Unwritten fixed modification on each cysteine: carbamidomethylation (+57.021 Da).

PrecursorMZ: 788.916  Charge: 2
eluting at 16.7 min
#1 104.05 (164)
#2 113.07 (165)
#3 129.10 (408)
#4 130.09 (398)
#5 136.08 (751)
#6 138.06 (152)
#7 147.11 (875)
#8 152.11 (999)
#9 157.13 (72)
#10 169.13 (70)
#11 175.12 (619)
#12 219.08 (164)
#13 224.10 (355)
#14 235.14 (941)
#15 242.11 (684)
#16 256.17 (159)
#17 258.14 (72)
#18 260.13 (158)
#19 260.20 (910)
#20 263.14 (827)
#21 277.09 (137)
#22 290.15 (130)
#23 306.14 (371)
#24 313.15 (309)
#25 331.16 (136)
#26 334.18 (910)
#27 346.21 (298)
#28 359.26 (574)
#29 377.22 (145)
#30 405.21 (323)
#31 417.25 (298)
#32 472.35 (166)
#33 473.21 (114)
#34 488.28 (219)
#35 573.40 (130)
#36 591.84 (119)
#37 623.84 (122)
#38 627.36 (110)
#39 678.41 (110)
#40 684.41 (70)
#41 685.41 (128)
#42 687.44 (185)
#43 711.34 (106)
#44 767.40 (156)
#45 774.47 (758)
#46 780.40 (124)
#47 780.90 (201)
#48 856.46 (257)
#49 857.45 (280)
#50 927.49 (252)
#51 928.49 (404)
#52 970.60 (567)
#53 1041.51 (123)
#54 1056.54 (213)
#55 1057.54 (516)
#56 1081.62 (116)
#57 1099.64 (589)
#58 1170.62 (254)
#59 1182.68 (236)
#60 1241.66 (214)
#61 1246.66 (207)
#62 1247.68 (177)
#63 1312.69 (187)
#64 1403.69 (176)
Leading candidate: ASTAM(ox)EK(cr)SNTIVLK
Assignment confidence: secure
Chemical formula: C67H117N17O24S | Share of listed intensity explained: 41% | Bonds covered: 11 of 13 | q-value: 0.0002 | Species: Escherichia coli | Measured neutral mass: 1575.817 Da | Order not fixed by the main ion series: A1-T3
Peaks accounted for:
#1 104.05 (164) [imm(M)]
#2 113.07 (165) [?]
#3 129.10 (408) [y1-H2O]
#4 130.09 (398) [y1-NH3]
#5 136.08 (751) [?]
#6 138.06 (152) [?]
#7 147.11 (875) [y1]
#8 152.11 (999) [?]
#9 157.13 (72) [?]
#10 169.13 (70) [?]
#11 175.12 (619) [?]
#12 219.08 (164) [?]
#13 224.10 (355) [?]
#14 235.14 (941) [?]
#15 242.11 (684) [b3-H2O]
#16 256.17 (159) [?]
#17 258.14 (72) [?]
#18 260.13 (158) [b3]
#19 260.20 (910) [y2]
#20 263.14 (827) [?]
#21 277.09 (137) [?]
#22 290.15 (130) [?]
#23 306.14 (371) [?]
#24 313.15 (309) [b4-H2O]
#25 331.16 (136) [b4]
#26 334.18 (910) [?]
#27 346.21 (298) [?]
#28 359.26 (574) [y3]
#29 377.22 (145) [?]
#30 405.21 (323) [?]
#31 417.25 (298) [?]
#32 472.35 (166) [y4]
#33 473.21 (114) [M(ox)EK(cr) internal]
#34 488.28 (219) [?]
#35 573.40 (130) [y5]
#36 591.84 (119) [y10-CH4SO²⁺]
#37 623.84 (122) [y10²⁺]
#38 627.36 (110) [?]
#39 678.41 (110) [?]
#40 684.41 (70) [?]
#41 685.41 (128) [?]
#42 687.44 (185) [y6]
#43 711.34 (106) [?]
#44 767.40 (156) [?]
#45 774.47 (758) [y7]
#46 780.40 (124) [parent-NH3²⁺]
#47 780.90 (201) [parent-NH3²⁺ isotope]
#48 856.46 (257) [?]
#49 857.45 (280) [?]
#50 927.49 (252) [?]
#51 928.49 (404) [?]
#52 970.60 (567) [y8]
#53 1041.51 (123) [?]
#54 1056.54 (213) [?]
#55 1057.54 (516) [?]
#56 1081.62 (116) [y9-H2O]
#57 1099.64 (589) [y9]
#58 1170.62 (254) [?]
#59 1182.68 (236) [y10-CH4SO]
#60 1241.66 (214) [?]
#61 1246.66 (207) [y10]
#62 1247.68 (177) [?]
#63 1312.69 (187) [?]
#64 1403.69 (176) [?]

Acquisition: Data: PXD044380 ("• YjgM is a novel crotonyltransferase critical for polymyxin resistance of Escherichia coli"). Species sampled: Escherichia coli. Recorded for this sample: material: whole-cell protein; genotype: wild type; extract: crotonyl-lysine peptide enrichment. Protein cleavage by trypsin. Note that the data were acquired on Q Exactive with HCD fragmentation.